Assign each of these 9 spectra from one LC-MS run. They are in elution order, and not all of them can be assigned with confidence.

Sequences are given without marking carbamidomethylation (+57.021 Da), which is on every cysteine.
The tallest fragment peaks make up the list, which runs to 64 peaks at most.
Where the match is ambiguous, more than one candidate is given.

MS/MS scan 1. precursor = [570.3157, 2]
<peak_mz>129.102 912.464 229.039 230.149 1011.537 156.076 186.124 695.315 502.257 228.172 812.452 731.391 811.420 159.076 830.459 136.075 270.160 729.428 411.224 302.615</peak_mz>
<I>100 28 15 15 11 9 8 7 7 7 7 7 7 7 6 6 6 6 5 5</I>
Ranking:
- KVTGTLETKY (confidence 0.99)
Calculated mass: 1138.6234 Da | Backbone bonds with an ion: 5 of 9 | From protein: Non-selective voltage-gated ion channel VDAC2 (VDAC2, P45880) | Position in protein: 64-73 | Taxon: Homo sapiens
Interpreted peaks:
136.075	immonium Y
228.172	b2
411.224	y3
729.428	b7
811.420	y7
812.452	b8-H2O
830.459	b8
912.464	y8
1011.537	y9

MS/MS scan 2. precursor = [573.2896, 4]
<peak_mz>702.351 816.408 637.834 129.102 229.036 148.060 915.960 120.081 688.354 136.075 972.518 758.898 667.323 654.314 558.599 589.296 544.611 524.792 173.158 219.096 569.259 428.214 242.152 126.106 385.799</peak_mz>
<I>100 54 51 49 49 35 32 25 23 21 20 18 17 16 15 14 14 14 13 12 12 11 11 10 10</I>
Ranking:
- KGRARQYTSPEEIDAQLQAE (confidence 0.90)
Calculated mass: 2289.1349 Da | Backbone bonds with an ion: 9 of 19 | From protein: 28 kDa heat- and acid-stable phosphoprotein (PDAP1, Q13442) | Position in protein: 11-30 | Taxon: Homo sapiens
Interpreted peaks:
136.075	immonium Y
148.060	y1
219.096	y2
242.152	internal QL
428.214	internal IDAQ
524.792	b9^2
544.611	b14^3
637.834	b11^2
702.351	b12^2
758.898	b13^2
816.408	b14^2
915.960	b16^2
972.518	b17^2

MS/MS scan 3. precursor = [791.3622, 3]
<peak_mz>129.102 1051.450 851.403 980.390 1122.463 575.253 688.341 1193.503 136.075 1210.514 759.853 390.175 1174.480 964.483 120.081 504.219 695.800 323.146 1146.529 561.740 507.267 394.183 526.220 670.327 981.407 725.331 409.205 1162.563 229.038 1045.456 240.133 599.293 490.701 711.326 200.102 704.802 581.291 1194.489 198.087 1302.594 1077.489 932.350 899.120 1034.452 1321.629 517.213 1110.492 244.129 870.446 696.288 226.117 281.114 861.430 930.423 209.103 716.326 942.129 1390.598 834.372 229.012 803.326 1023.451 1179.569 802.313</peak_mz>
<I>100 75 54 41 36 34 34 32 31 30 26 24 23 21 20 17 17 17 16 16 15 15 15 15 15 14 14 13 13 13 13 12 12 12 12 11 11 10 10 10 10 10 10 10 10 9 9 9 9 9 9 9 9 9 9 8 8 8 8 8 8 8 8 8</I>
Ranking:
- KYEGSGEDGGAAAQSLYIANHAY (confidence 0.90)
Calculated mass: 2371.0717 Da | Backbone bonds with an ion: 10 of 22 | From protein: Fructose-bisphosphate aldolase C (ALDOC, P09972) | Position in protein: 342-364 | Taxon: Homo sapiens
Interpreted peaks:
136.075	immonium Y
200.102	internal AQ
209.103	internal HA
323.146	internal ANH
390.175	y3
394.183	internal ANHA
490.701	b10^2
504.219	y4
517.213	b11-H2O^2
526.220	b11^2
561.740	b12^2
575.253	y5
581.291	y10-H2O^2
688.341	y6
695.800	b15-H2O^2
696.288	b15-NH3^2
704.802	b15^2
834.372	y7-NH3
851.403	y7
964.483	y8
980.390	b10
1122.463	b12
1162.563	y10-NH3
1179.569	y10
1193.503	b13
1321.629	y12
1390.598	b15-H2O

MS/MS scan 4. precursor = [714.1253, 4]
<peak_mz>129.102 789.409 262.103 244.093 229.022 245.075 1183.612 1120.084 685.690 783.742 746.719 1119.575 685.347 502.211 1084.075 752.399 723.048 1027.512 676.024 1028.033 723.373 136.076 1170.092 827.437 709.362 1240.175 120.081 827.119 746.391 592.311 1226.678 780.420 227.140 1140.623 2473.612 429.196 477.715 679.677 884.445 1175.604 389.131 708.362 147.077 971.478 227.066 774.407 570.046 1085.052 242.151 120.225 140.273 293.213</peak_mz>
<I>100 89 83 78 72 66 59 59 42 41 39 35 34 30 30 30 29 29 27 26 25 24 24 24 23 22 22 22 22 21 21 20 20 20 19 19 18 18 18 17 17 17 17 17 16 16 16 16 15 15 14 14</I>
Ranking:
- KEYPAVRYRGEYKDNALLAQLIQD (confidence 0.90)
Calculated mass: 2852.4821 Da | Backbone bonds with an ion: 6 of 23 | From protein: Syntaxin-binding protein 1 (STXBP1, P61764) | Position in protein: 184-207 | Taxon: Homo sapiens
Interpreted peaks:
136.076	immonium Y
242.151	internal QL
244.093	y2-H2O
245.075	y2-NH3
262.103	y2
685.347	b17^3
723.048	b18^3
746.719	b19^3
789.409	b20^3
827.119	b21^3
827.437	b7-NH3
1027.512	b17^2
1084.075	b18^2
1119.575	b19^2
1120.084	b19^2 13C
1183.612	b20^2
1240.175	b21^2

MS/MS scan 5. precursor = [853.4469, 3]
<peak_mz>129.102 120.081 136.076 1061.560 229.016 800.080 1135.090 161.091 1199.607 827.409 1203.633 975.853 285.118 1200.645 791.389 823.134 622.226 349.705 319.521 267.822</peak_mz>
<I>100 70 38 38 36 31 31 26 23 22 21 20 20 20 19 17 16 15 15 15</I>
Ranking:
- KQADLYISEGLHPRIITEGFEAA (confidence 0.60)
Interpreted peaks:
120.081	b2-H2O^2
136.076	immonium Y
161.091	y2
1061.560	b19^2
1135.090	b20^2
1199.607	b21^2
1203.633	y11

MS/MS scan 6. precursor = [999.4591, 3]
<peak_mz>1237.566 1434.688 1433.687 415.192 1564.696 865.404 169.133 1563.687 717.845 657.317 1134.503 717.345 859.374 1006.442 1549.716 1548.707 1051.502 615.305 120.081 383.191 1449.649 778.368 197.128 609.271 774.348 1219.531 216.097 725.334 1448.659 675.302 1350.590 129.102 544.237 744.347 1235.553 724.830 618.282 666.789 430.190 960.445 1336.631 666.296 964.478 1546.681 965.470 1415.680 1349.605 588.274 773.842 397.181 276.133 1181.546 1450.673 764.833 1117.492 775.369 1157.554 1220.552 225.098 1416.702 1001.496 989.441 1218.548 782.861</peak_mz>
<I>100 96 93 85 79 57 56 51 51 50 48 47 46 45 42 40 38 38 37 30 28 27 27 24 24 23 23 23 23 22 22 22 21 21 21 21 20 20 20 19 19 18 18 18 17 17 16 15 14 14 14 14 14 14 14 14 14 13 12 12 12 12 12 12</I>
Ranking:
- KGRLDMDEM[Oxidation]ELVDLGDGRDKDCNLSV (confidence 0.40)
- KGRLDM[Oxidation]DEMELVDLGDGRDKDCNLSV (confidence 0.20)
Interpreted peaks for the leading candidate:
717.345	b12^2
717.845	b12^2 13C
724.830	y13^2
725.334	y13^2 13C
773.842	y14-NH3^2
774.348	y14-NH3^2 13C
1415.680	b12-H2O
1433.687	b12
1434.688	b12 13C
1448.659	y13
1546.681	y14-NH3
1548.707	b13
1549.716	b13 13C
1563.687	y14
1564.696	y14 13C

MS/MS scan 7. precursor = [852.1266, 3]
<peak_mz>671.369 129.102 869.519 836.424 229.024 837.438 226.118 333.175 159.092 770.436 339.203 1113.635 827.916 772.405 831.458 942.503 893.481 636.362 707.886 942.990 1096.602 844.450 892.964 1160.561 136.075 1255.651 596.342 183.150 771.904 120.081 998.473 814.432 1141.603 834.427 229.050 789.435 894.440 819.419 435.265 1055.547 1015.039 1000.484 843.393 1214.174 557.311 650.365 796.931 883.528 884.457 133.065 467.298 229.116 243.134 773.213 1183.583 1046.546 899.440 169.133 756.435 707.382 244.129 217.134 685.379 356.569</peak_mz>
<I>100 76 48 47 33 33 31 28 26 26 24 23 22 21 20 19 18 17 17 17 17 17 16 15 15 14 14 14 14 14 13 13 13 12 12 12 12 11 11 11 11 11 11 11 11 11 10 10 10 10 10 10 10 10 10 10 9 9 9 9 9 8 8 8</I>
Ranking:
- KDTIARALPFWNEEIVPQIKEG (confidence 0.99)
Calculated mass: 2553.3591 Da | Backbone bonds with an ion: 11 of 21
Interpreted peaks:
120.081	immonium F
159.092	immonium W
226.118	b2-H2O
243.134	internal EI
244.129	b2
333.175	y3
339.203	internal PQI
435.265	b8^2
467.298	internal PQIK
596.342	internal PQIKE
650.365	b11^2
671.369	y6
707.382	b12^2
756.435	b7
770.436	y7
771.904	b13^2
772.405	b13^2 13C
827.916	b14-NH3^2
834.427	y14-H2O^2
836.424	b14^2
869.519	b8
883.528	y8
884.457	b15-NH3^2
892.964	b15^2
942.503	b16^2
1046.546	b18-NH3^2
1096.602	b10-NH3
1113.635	b10
1141.603	y10
1255.651	y11

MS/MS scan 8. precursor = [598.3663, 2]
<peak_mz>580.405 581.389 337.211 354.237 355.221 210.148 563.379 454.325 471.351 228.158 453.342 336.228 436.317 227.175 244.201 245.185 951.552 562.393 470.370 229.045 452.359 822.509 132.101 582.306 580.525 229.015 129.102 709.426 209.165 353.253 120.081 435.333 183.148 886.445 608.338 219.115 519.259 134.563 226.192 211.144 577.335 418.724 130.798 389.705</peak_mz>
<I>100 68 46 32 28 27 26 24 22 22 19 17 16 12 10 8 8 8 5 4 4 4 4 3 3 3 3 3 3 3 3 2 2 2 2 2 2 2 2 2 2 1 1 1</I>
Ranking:
- KIQPEILELI (confidence 0.65)
- PVVQLTAIEIL (confidence 0.20)
Interpreted peaks for the leading candidate:
132.101	y1
227.175	y2-H2O
245.185	y2
355.221	b6^2
709.426	b6
822.509	b7
951.552	b8

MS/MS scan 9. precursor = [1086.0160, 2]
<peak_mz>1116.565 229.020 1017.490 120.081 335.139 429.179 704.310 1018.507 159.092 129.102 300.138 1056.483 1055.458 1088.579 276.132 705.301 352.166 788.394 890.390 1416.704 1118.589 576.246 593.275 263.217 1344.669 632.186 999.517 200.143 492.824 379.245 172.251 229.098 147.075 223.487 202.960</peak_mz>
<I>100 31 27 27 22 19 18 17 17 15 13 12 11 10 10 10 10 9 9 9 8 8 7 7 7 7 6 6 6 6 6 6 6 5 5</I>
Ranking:
- KGILSCEASAVPMAEFQWF (confidence 0.90)
Calculated mass: 2170.0227 Da | Backbone bonds with an ion: 5 of 18 | From protein: Opioid-binding protein/cell adhesion molecule (OPCML, Q14982) | Position in protein: 239-257 | Taxon: Homo sapiens
Interpreted peaks:
120.081	immonium F
159.092	immonium W
229.098	internal PM
276.132	internal FQ
300.138	internal PMA
352.166	y2
429.179	internal PMAE
576.246	internal PMAEF
788.394	b7
1017.490	b10
1055.458	y8
1116.565	b11
1344.669	b13

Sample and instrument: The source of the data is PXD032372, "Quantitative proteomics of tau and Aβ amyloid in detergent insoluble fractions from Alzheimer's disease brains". The analysed material came from Homo sapiens. The sample: material: frontal cortex; clinical group: Alzheimer's disease. Proteolysis: Lys-N. Peptides were fragmented with HCD and the spectra were recorded on Orbitrap Eclipse.